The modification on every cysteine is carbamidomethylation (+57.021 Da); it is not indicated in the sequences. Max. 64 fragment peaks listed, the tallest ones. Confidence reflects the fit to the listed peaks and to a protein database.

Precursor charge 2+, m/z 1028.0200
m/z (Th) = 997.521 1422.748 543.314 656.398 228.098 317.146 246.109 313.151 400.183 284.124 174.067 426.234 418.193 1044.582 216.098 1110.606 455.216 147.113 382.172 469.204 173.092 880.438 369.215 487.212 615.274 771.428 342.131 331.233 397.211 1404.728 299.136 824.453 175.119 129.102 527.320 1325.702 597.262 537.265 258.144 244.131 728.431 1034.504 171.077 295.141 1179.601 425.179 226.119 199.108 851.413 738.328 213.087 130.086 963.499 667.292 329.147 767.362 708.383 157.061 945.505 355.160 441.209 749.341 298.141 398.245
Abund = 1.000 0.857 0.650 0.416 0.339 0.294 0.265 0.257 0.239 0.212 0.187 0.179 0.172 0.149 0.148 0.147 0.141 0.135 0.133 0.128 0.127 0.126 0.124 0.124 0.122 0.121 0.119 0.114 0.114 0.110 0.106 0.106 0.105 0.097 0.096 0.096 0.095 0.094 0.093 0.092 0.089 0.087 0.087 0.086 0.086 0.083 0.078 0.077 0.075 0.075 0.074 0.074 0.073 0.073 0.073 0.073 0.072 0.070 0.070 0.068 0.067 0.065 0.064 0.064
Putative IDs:
1. SSAATSQPTNLPEDLPDAIK 0.99
Molecular formula: C87H143N23O34
Error: +4.2 ppm
Precursor neutral mass: 2054.025 Da
Order not shown by the fragments: S1-A3, S6-Q7, T9-N10, P12-E13, P16-D17, A18-I19
Marked peaks:
* 129.102 = y1-H2O
* 130.086 = y1-NH3
* 147.113 = y1
* 157.061 = b2-H2O
* 173.092 = internal-AT
* 199.108 = internal-PT
* 213.087 = internal-PD
* 216.098 = internal-SQ
* 226.119 = internal-QP
* 228.098 = b3-H2O
* 244.131 = internal-AAT
* 246.109 = b3
* 284.124 = internal-PDA
* 295.141 = internal-SQP-H2O
* 299.136 = b4-H2O
* 313.151 = internal-SQP
* 317.146 = b4
* 331.233 = y3
* 342.131 = internal-PED
* 397.211 = internal-LPDA
* 400.183 = b5-H2O
* 418.193 = b5
* 426.234 = internal-PTNL
* 441.209 = internal-QPTN
* 455.216 = internal-LPED
* 487.212 = b6-H2O
* 543.314 = y5
* 615.274 = b7-H2O
* 656.398 = y6
* 667.292 = internal-PEDLPD
* 771.428 = y7
* 997.521 = y9
* 1110.606 = y10
* 1325.702 = y12
* 1404.728 = y13-H2O
* 1422.748 = y13

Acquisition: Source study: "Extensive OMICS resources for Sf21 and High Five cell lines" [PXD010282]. Species listed for the study: Spodoptera frugiperda and Trichoplusia ni. Sample details: strain: Sf21; material: cells; extract: tryptic peptides, high pH reversed-phase prefractionated; method: MaxQuant Andromeda peak list, HCD FTMS. The peptides come from proteins digested with trypsin. Fragments with a clear isotope pattern were recalculated as singly charged ions.